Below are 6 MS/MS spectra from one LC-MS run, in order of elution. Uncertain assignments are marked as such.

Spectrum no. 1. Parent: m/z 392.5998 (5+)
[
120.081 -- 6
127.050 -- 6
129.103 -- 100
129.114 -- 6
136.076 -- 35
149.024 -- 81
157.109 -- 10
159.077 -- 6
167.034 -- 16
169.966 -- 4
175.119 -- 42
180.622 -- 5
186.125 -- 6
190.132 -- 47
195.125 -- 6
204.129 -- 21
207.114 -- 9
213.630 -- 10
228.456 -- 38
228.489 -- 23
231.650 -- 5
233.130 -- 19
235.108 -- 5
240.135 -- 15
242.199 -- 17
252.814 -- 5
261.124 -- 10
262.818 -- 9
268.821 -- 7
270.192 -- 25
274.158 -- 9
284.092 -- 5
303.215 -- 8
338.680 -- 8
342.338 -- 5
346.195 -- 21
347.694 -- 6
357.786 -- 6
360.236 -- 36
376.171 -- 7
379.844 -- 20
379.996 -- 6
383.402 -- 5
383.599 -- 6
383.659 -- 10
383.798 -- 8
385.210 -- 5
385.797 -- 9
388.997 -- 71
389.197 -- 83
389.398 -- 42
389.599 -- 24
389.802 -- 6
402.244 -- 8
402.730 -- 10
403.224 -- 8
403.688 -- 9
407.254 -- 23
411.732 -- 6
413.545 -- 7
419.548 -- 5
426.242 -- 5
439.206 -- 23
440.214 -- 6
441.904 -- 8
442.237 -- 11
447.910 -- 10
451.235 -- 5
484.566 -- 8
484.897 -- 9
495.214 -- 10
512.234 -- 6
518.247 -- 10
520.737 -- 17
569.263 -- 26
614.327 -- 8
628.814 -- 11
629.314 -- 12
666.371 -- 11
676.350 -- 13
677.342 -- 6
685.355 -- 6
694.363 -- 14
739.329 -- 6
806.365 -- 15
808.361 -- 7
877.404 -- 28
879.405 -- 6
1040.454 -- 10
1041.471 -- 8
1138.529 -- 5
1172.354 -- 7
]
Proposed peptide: RIHTGEKPYQCKVC(+31.99)HK
Confidence in the match: 0.70
Could also be: RIHTGEKPYQC(+31.99)KVCHK [0.15]
From protein: Zinc finger and BTB domain-containing protein 39 (ZBTB39, O15060)
Protein's organism: Homo sapiens
Fragment matches (top candidate):
m/z 518.247: y4
m/z 877.404: y7
m/z 439.206: y7²⁺
m/z 1040.454: y8
m/z 520.737: y8²⁺
m/z 569.263: y9²⁺
m/z 379.844: y9³⁺
m/z 484.566: y12³⁺
m/z 270.192: b2
m/z 407.254: b3
m/z 204.129: b3²⁺
m/z 694.363: b6
m/z 411.732: b7²⁺
m/z 129.103: y1-H2O
m/z 629.314: y5-NH3
m/z 195.125: b3-H2O²⁺
m/z 274.158: b5-H2O²⁺
m/z 676.350: b6-H2O
m/z 677.342: b6-NH3
m/z 338.680: b6-H2O²⁺
m/z 402.730: b7-H2O²⁺
m/z 403.224: b7-NH3²⁺
m/z 129.114: a1
m/z 242.199: a2
m/z 666.371: a6
m/z 388.997: precursor-H2O⁵⁺
m/z 389.197: precursor-NH3⁵⁺
m/z 136.076: imm. Y
m/z 389.398: precursor-NH3⁵⁺ M+1
m/z 389.599: precursor-NH3⁵⁺ M+2
m/z 389.802: precursor-NH3⁵⁺ M+3
m/z 484.897: y12³⁺ M+1

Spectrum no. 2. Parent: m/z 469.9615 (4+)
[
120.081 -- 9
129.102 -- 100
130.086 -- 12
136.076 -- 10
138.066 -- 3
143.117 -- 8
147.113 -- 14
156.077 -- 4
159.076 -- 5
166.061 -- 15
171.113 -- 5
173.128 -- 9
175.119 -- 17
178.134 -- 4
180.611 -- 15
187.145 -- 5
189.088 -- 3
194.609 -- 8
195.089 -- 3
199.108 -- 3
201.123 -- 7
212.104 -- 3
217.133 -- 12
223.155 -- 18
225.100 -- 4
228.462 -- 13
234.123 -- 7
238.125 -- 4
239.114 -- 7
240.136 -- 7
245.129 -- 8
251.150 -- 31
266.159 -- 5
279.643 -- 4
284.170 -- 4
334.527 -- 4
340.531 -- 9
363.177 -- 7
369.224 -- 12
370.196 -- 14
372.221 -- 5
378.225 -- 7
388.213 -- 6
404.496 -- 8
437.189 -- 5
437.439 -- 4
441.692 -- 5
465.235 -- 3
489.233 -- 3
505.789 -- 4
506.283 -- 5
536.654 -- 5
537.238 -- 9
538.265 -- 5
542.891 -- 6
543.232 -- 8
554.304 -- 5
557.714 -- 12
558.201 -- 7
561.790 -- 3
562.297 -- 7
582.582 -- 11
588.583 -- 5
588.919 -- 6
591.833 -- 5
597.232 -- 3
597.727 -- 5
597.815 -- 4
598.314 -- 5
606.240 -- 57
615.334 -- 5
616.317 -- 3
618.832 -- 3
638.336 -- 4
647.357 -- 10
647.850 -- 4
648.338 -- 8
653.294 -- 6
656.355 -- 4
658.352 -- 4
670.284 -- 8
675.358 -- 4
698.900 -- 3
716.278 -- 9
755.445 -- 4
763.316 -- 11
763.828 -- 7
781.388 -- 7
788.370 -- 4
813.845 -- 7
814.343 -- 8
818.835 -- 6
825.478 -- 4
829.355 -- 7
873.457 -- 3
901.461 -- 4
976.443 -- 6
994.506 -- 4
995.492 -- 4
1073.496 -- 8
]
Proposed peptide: IHTGEKPFRCD(-18.01)ECGM(+15.99)R
Confidence in the match: 0.25
Could also be: IHTGEKPFRCDE(-18.01)CGM(+15.99)R [0.15]
Fragment matches (top candidate):
m/z 175.119: y1
m/z 557.714: y9²⁺
m/z 606.240: y10²⁺
m/z 404.496: y10³⁺
m/z 670.284: y11²⁺
m/z 763.316: y13²⁺
m/z 813.845: y14²⁺
m/z 542.891: y14³⁺
m/z 588.583: y15³⁺
m/z 441.692: y15⁴⁺
m/z 251.150: b2
m/z 538.265: b5
m/z 597.232: y10-H2O²⁺
m/z 597.727: y10-NH3²⁺
m/z 648.338: b6-H2O
m/z 223.155: a2
m/z 120.081: imm. F
m/z 588.919: y15³⁺ M+1
m/z 814.343: y14²⁺ M+1

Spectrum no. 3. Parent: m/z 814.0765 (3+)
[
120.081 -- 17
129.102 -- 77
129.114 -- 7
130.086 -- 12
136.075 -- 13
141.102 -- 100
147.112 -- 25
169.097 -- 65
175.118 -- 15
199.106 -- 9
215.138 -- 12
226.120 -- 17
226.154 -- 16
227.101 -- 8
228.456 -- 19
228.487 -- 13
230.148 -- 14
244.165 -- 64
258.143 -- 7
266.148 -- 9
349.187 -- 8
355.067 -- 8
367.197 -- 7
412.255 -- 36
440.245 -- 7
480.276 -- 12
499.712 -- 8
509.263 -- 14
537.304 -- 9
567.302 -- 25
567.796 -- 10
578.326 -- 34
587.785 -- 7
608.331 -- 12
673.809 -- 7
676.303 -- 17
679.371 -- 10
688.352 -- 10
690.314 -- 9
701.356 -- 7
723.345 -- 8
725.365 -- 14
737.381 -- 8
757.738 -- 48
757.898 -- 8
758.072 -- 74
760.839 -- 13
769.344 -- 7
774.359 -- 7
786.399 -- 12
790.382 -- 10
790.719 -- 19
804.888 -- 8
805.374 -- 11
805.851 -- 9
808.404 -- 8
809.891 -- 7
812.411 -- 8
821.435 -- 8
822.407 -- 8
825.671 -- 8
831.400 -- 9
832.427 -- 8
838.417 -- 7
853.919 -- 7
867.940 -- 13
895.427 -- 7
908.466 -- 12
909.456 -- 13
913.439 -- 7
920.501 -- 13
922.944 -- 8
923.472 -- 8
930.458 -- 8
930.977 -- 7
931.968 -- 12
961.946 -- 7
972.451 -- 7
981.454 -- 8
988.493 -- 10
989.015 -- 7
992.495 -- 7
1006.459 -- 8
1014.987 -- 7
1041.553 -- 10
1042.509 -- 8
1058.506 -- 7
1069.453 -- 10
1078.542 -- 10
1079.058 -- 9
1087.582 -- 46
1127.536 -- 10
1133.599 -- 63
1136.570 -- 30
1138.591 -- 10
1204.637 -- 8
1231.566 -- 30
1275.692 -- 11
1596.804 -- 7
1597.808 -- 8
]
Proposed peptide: APPTLQAETATKPQATSAPS(+79.97)PAPK
Confidence in the match: 0.90
Elemental formula: C103H171N28O38P
Matched intensity: 54%
Fragment matches:
m/z 147.112: y1
m/z 244.165: y2
m/z 412.255: y4
m/z 676.303: y6
m/z 1006.459: y10
m/z 1231.566: y12
m/z 1136.570: y22²⁺
m/z 169.097: b2
m/z 266.148: b3
m/z 367.197: b4
m/z 480.276: b5
m/z 608.331: b6
m/z 679.371: b7
m/z 808.404: b8
m/z 909.456: b9
m/z 1014.987: b20²⁺
m/z 129.102: y1-H2O
m/z 130.086: y1-NH3
m/z 226.154: y2-H2O
m/z 578.326: y6-H3PO4
m/z 908.466: y10-H3PO4
m/z 1133.599: y12-H3PO4
m/z 567.302: y12-H3PO4²⁺
m/z 832.427: y17-H3PO4²⁺
m/z 867.940: y18-H3PO4²⁺
m/z 931.968: y19-H3PO4²⁺
m/z 972.451: y19-NH3²⁺
m/z 1087.582: y22-H3PO4²⁺
m/z 349.187: b4-H2O
m/z 141.102: a2
m/z 199.106: internal PT
m/z 215.138: internal TL
m/z 230.148: internal TK
m/z 440.245: internal PTLQ
m/z 537.304: internal PPTLQ

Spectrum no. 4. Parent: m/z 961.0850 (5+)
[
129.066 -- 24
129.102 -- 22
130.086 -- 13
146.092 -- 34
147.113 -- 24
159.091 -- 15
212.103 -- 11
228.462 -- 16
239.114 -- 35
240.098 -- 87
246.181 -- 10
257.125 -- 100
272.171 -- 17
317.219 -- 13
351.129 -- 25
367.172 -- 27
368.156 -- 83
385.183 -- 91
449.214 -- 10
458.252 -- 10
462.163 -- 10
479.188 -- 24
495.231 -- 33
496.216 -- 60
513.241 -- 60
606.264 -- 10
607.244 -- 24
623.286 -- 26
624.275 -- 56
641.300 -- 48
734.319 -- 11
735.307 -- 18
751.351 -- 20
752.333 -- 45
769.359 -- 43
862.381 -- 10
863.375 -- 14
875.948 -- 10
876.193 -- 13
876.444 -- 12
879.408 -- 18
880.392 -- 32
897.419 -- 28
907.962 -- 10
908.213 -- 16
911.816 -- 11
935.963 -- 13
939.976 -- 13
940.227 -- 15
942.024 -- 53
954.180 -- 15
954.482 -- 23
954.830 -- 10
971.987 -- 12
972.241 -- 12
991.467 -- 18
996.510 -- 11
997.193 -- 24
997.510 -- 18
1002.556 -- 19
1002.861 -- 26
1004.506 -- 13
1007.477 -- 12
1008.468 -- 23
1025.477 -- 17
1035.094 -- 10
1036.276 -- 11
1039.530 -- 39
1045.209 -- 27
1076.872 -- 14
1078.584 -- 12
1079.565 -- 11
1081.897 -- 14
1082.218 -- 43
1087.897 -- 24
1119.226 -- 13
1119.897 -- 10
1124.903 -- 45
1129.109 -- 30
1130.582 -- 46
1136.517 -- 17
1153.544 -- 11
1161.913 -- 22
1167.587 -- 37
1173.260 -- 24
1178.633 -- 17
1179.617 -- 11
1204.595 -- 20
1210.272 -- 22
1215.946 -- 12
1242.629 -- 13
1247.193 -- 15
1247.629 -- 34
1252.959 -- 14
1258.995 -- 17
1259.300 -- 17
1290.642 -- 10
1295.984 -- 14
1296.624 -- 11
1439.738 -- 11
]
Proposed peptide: QQQQQQQQQQQQQQQQQQHVTSWPGKQVETLRLWEEAVK with an M+3 precursor
Confidence in the match: 0.95
Elemental formula: C204H321N67O68
Matched intensity: 54%
From protein: Vascular endothelial zinc finger 1 (VEZF1, Q14119)
Protein's organism: Homo sapiens
Fragment matches:
m/z 147.113: y1
m/z 246.181: y2
m/z 317.219: y3
m/z 942.024: y16²⁺
m/z 1078.584: y18²⁺
m/z 1129.109: y19²⁺
m/z 1178.633: y20²⁺
m/z 1045.209: y26³⁺
m/z 1087.897: y27³⁺
m/z 1130.582: y28³⁺
m/z 1173.260: y29³⁺
m/z 1215.946: y30³⁺
m/z 257.125: b2
m/z 385.183: b3
m/z 513.241: b4
m/z 641.300: b5
m/z 769.359: b6
m/z 897.419: b7
m/z 1025.477: b8
m/z 1153.544: b9
m/z 129.102: y1-H2O
m/z 130.086: y1-NH3
m/z 239.114: b2-H2O
m/z 240.098: b2-NH3
m/z 367.172: b3-H2O
m/z 368.156: b3-NH3
m/z 495.231: b4-H2O
m/z 496.216: b4-NH3
m/z 623.286: b5-H2O
m/z 624.275: b5-NH3
m/z 751.351: b6-H2O
m/z 752.333: b6-NH3
m/z 879.408: b7-H2O
m/z 880.392: b7-NH3
m/z 1136.517: b9-NH3
m/z 159.091: imm. W

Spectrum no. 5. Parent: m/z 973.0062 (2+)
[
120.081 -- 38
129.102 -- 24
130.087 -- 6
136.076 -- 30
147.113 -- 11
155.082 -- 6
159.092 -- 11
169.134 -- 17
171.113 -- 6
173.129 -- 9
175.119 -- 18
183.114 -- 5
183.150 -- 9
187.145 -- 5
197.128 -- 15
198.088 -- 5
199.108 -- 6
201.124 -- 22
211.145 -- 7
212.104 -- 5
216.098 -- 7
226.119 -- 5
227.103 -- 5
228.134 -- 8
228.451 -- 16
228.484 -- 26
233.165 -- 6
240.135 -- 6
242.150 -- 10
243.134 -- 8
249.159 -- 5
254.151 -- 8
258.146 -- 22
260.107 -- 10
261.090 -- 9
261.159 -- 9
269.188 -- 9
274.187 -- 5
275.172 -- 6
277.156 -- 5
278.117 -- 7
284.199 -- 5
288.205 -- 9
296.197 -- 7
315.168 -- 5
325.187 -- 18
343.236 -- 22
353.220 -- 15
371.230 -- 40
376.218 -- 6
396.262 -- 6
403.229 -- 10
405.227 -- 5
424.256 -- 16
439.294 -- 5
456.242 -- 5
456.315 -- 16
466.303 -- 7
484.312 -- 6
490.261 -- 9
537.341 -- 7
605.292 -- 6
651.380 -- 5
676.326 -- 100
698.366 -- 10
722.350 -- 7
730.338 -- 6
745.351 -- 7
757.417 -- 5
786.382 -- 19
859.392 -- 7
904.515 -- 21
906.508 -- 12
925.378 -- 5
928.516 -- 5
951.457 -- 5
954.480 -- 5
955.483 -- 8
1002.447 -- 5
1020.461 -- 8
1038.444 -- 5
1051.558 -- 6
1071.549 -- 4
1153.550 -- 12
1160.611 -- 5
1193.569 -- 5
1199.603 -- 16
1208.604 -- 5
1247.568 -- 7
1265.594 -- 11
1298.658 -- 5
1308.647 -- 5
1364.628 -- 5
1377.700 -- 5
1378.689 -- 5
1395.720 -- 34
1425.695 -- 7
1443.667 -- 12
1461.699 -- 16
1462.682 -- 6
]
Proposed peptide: ISLGLPVGAVINC(+31.99)ADNTGAK
Confidence in the match: 0.85
Elemental formula: C82H141N23O29S
Matched intensity: 43%
From protein: Large ribosomal subunit protein uL14 (RPL23, P62829)
Protein's organism: Homo sapiens
Fragment matches:
m/z 147.113: y1
m/z 275.172: y3
m/z 376.218: y4
m/z 490.261: y5
m/z 605.292: y6
m/z 676.326: y7
m/z 925.378: y9
m/z 1038.444: y10
m/z 1265.594: y13
m/z 1364.628: y14
m/z 1461.699: y15
m/z 201.124: b2
m/z 371.230: b4
m/z 484.312: b5
m/z 129.102: y1-H2O
m/z 130.087: y1-NH3
m/z 258.146: y3-NH3
m/z 1247.568: y13-H2O
m/z 1443.667: y15-H2O
m/z 722.350: y15-H2O²⁺
m/z 183.114: b2-H2O
m/z 296.197: b3-H2O
m/z 353.220: b4-H2O
m/z 466.303: b5-H2O
m/z 173.129: a2
m/z 343.236: a4
m/z 456.315: a5
m/z 228.134: internal VGA
m/z 254.151: internal PVG
m/z 284.199: internal LGL
m/z 325.187: internal PVGA
m/z 424.256: internal PVGAV
m/z 537.341: internal PVGAVI

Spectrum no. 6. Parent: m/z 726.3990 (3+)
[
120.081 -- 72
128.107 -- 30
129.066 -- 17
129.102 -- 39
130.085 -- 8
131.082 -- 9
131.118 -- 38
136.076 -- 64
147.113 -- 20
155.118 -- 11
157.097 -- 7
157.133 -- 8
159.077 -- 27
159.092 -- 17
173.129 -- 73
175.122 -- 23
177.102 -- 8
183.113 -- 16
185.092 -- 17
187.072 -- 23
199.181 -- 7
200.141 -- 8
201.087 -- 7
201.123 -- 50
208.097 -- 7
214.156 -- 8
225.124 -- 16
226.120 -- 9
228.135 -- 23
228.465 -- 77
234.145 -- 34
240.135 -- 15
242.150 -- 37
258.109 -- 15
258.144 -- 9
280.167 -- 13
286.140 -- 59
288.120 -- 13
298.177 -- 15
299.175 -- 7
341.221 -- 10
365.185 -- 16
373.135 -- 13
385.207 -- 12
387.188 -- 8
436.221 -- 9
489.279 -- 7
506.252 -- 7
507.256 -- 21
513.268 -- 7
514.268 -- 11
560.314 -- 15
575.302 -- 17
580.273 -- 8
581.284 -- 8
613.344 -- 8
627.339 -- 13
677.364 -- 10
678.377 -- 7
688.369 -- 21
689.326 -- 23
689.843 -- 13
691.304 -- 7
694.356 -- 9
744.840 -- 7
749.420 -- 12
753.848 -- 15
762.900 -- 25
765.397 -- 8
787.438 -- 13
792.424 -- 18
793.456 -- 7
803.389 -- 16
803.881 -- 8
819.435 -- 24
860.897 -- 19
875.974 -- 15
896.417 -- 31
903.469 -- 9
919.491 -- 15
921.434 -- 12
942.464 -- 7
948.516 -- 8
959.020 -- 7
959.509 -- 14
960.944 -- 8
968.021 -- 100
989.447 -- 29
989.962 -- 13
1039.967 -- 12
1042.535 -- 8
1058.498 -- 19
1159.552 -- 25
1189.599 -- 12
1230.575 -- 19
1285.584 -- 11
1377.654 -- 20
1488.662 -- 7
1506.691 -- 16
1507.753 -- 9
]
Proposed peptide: LQPSIIFIDEIDSFLRNR with an M+1 precursor
Confidence in the match: 0.90
Elemental formula: C99H158N26O29
Matched intensity: 23%
From protein: Outer mitochondrial transmembrane helix translocase (ATAD1, Q8NBU5)
Protein's organism: Homo sapiens
Fragment matches:
m/z 175.122: y1
m/z 575.302: y9²⁺
m/z 762.900: y12²⁺
m/z 819.435: y13²⁺
m/z 875.974: y14²⁺
m/z 919.491: y15²⁺
m/z 968.021: y16²⁺
m/z 688.369: y17³⁺
m/z 242.150: b2
m/z 1507.753: y12-NH3
m/z 959.020: y16-H2O²⁺
m/z 959.509: y16-NH3²⁺
m/z 225.124: b2-NH3
m/z 214.156: a2
m/z 280.167: internal PSI-H2O
m/z 298.177: internal PSI
m/z 120.081: imm. F

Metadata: Source organism: Homo sapiens. Recorded for this sample: strain: HEK-293T; material: nuclear extract; extract: mNeonGreen-Trap immunoprecipitation. Digestion enzyme: trypsin. Acquired on Orbitrap Exploris 480 with HCD.